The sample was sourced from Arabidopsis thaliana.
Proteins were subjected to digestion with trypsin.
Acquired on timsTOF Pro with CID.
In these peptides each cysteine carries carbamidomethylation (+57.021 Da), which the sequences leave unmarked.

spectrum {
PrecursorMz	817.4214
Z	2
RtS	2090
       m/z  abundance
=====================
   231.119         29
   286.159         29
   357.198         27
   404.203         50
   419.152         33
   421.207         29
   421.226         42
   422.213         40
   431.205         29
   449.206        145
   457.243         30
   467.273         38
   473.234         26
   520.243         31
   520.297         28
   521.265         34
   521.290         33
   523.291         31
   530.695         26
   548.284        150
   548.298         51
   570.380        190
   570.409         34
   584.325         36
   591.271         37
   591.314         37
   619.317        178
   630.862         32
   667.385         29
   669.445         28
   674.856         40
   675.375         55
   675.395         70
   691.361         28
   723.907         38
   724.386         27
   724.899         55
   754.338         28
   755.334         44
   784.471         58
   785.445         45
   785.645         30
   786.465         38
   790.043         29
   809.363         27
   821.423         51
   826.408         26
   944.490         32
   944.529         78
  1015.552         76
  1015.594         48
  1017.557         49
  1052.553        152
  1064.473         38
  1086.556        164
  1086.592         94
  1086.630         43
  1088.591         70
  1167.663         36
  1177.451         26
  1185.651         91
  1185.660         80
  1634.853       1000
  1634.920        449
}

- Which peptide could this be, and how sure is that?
  ADVYVAACDVPGIKR (0.99)

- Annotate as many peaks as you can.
    449.206 b4
  548.284 b5
  570.380 y5
  584.325 y11-18^2
  591.314 a6
  619.317 b6
  669.445 y6
  674.856 y12^2
  724.386 y13^2
  784.471 y7
  944.490 y8
  1015.552 y9
  1064.473 b10
  1086.556 y10
  1185.651 y11

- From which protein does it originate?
  Zeta-carotene desaturase, chloroplastic/chromoplastic (ZDS1, Q38893), residues 330 to 344; the same sequence is also encoded elsewhere (other genes: 1).

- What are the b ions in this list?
  b4, b5, b6 and b10.

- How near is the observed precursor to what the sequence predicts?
  Calc. m/z 817.4220, error -0.7 ppm.

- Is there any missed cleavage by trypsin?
  Cleavage did not occur after K14; the total is 1.